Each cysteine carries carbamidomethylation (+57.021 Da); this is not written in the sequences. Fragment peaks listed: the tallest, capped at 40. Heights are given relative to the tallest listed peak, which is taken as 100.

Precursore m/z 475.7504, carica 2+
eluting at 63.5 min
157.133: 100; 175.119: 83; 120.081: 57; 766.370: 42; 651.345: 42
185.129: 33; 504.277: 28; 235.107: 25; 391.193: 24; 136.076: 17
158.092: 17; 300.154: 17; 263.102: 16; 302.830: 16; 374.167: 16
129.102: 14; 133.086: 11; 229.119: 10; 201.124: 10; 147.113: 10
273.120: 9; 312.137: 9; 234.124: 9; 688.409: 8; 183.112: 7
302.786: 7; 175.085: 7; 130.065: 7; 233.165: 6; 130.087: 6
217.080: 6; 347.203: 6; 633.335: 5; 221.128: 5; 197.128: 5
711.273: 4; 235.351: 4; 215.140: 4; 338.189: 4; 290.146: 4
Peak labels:
120.08  imm F
157.13  a2+
158.09  y1-NH3+
175.12  y1+
185.13  b2+
197.13  IT-H2O internal
201.12  LD-CO internal
215.14  IT internal
217.08  TD internal
229.12  LD internal
235.11  DF-CO internal
263.10  DF internal
273.12  y2-NH3+
290.15  y2+
300.15  b3+
374.17  y3-NH3+
391.19  y3+
504.28  y4+
633.34  y5-H2O+
651.35  y5+
766.37  y6+
Putative peptide: ALDFITDR
Confidence in the match: high
Lower-ranked matches: none in contention
Mods: none; Formula: C42H67N11O14; Backbone bonds with an ion: 6 of 7; Organism: Proteus mirabilis; Observed mass: 949.486 Da

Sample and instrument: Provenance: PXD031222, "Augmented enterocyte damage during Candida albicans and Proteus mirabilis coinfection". Organisms in this study: Candida albicans and Proteus mirabilis HI4320. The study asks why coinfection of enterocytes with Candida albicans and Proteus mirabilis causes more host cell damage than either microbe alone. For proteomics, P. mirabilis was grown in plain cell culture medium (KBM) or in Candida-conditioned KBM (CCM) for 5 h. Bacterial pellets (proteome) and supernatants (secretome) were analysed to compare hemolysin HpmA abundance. Protease: trypsin. The mass spectrometer used for acquisition was Q Exactive HF.